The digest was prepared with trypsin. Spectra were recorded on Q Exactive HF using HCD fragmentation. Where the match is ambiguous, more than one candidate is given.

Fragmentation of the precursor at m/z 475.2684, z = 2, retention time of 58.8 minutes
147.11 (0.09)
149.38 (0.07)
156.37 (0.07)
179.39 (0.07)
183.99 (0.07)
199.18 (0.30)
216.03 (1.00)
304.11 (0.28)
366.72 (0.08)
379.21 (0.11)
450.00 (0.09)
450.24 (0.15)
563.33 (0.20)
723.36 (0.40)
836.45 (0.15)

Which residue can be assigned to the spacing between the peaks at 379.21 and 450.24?
The two peaks differ by 71.03; this matches alanine (A), residue mass 71.04.

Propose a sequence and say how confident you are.
ILC(+57.02)LAGFR (high, 99%)

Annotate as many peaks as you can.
{"a2": 199.18, "y3": 379.21, "y4": 450.24, "y5": 563.33, "y6": 723.36, "y7": 836.45}

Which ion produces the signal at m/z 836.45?
Ion: y7. m/z: 836.45. Corresponds to the last 7 residues (LCLAGFR), charge 1+.

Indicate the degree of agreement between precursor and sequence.
The error is +0.8 ppm relative to the theoretical m/z of 475.2680.

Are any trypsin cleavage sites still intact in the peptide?
No missed sites.